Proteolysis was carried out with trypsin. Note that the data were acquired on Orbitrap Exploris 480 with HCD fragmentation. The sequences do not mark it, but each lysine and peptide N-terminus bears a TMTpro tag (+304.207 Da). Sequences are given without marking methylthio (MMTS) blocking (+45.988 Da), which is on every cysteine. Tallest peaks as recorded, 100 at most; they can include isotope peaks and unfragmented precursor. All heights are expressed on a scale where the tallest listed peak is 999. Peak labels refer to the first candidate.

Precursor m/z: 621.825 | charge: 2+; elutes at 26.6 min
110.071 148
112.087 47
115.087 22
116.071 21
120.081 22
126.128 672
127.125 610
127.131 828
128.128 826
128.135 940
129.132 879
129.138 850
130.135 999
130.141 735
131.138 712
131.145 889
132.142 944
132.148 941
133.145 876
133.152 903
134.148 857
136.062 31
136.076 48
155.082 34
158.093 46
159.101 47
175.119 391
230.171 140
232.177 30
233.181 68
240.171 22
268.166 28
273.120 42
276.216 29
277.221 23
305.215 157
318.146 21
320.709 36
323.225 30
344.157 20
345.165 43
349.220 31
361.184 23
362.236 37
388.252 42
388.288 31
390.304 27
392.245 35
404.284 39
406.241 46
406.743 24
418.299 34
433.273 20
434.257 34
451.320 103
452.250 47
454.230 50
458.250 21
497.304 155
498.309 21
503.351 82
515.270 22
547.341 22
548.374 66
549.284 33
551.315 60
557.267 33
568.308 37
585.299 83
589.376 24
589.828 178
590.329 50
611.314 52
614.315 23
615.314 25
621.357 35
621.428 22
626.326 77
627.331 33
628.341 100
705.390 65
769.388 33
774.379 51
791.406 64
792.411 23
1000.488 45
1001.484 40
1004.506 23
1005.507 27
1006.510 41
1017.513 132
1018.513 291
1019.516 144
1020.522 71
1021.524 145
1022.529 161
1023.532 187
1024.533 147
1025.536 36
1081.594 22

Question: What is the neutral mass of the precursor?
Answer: 1241.635 Da. Working: subtract the proton mass 1.00728 from the m/z, then multiply by 2.

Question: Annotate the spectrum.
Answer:
  112.087 R-NH3 immonium
  126.128 tag reporter
  127.125 tag reporter
  127.131 tag reporter
  128.128 tag reporter
  128.135 tag reporter
  129.132 tag reporter
  129.138 tag reporter
  130.135 tag reporter
  130.141 tag reporter
  131.138 tag reporter
  131.145 tag reporter
  132.142 tag reporter
  132.148 tag reporter
  133.145 tag reporter
  133.152 tag reporter
  134.148 tag reporter
  136.076 Y immonium
  158.093 y1-NH3
  175.119 y1
  273.120 y2-NH3
  305.215 intact tag
  344.157 y3-NH3
  361.184 y3
  452.250 b1
  551.315 b2-CH4SO
  589.828 p-CH4SO(2+)
  590.329 p-CH4SO(2+) 13C
  611.314 y6-NH3
  615.314 b2
  628.341 y6
  705.390 b4-CH4SO
  769.388 b4
  774.379 y7-NH3
  791.406 y7
  792.411 y7 13C

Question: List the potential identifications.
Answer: M(+15.99)YPGIADR
Estimated probability: 99%
Other possibilities: none